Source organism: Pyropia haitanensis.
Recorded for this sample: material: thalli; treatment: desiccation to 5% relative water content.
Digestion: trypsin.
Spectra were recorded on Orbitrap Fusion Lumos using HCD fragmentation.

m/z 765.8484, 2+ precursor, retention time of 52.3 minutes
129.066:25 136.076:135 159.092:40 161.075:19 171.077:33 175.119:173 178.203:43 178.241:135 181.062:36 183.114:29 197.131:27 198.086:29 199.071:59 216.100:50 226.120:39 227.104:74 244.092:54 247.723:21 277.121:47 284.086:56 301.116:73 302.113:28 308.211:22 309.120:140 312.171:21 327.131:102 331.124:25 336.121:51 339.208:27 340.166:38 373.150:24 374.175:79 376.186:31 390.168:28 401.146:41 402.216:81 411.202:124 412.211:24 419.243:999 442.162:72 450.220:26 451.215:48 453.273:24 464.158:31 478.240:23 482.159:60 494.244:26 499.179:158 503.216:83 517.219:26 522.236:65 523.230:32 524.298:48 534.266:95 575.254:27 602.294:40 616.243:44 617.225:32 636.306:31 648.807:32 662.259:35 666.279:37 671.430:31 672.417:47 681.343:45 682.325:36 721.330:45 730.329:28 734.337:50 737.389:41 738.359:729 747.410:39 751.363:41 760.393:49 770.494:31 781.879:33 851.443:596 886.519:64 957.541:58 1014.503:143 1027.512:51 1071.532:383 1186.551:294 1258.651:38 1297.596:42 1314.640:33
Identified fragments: y1 +R at 175.119; y3 +PF at 419.243; y4 +D at 534.266; y5 +F at 681.343; y6 +G at 738.359; y7 +L at 851.443; y8 +Y at 1014.503; y9 +G at 1071.532; y10 +D at 1186.551; y3-17 at 402.216; y6-17 at 721.330; y11-17 at 1297.596; y11-18^2 at 648.807; b2-18 at 199.071; b3-18 at 327.131; b4-18 at 442.162; b5-18 at 499.179; int. SQ-18 at 198.086; int. SQ at 216.100; int. QD at 244.092; int. QDG at 301.116; int. SQD at 331.124; int. DGY at 336.121; Y immonium at 136.076
Proposed peptides:
1. ESQDGYLGFDPFR (99%)
PTMs: none; Monoisotopic mass: 1529.6787 Da; Error: +2.3 ppm; Explained intensity: 63%; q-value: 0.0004; From protein: Uncharacterized protein (I4F81_008211, A0ACC3C5V3); Protein positions: 77-89; Measured neutral mass: 1529.682 Da